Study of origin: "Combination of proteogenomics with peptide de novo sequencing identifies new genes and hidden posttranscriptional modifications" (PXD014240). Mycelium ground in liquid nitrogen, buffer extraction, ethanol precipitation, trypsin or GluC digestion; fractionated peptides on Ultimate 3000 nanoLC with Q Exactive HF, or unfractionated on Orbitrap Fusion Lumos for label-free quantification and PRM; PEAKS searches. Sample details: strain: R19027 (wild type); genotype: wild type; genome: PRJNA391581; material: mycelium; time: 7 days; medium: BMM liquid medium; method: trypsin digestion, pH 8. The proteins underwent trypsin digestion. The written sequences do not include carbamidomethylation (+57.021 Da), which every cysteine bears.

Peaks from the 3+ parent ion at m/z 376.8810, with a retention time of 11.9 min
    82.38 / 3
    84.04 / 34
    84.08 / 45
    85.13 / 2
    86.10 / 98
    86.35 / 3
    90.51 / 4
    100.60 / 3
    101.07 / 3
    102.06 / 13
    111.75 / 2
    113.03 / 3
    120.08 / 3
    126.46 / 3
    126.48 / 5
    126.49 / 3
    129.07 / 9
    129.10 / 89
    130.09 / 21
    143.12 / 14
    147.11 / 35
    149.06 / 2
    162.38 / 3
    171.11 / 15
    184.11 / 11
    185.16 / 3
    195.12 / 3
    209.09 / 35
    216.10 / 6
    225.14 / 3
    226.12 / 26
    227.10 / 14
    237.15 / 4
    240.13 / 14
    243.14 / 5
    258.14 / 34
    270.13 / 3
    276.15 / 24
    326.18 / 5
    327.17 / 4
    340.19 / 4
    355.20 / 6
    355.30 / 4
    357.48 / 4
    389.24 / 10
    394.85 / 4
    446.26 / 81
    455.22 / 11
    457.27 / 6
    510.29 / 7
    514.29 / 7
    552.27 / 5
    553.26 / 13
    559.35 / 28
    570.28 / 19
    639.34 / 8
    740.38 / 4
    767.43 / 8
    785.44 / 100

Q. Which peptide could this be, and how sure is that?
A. {"TNKPEIGLEK": "high"}

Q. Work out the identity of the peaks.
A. {"y7": 785.44, "Imm-L/I": 86.10, "y1-18": 129.10, "y4": 446.26, "Imm-K-17": 84.08, "y1": 147.11, "int. PE-18": 209.09, "y2-18": 258.14, "Imm-E-18": 84.04, "y5": 559.35, "y2": 276.15, "y1-17": 130.09, "b5": 570.28, "int. IG": 171.11, "int. PE": 227.10, "int. IG-28": 143.12, "b5-17": 553.26, "Imm-E": 102.06, "y3": 389.24, "int. PEIGLE": 639.34, "y7-18": 767.43, "y9^2": 514.29, "int. PEIGL": 510.29, "y8^2": 457.27, "b2": 216.10, "int. KPE": 355.20, "b3-18": 326.18, "int. NK": 243.14, "b5-18": 552.27, "int. PEI": 340.19, "b7": 740.38, "b3-17": 327.17, "y3^2": 195.12}

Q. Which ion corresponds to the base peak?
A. mz=785.44; ion=y7; description=the last 7 residues (PEIGLEK), charge 1+

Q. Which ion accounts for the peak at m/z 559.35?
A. Assignment for m/z 559.35: y5, i.e. the last 5 residues (IGLEK), charge 1+.

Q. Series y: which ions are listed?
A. y1, y2, y3, y4, y5, y7, y8 and y9.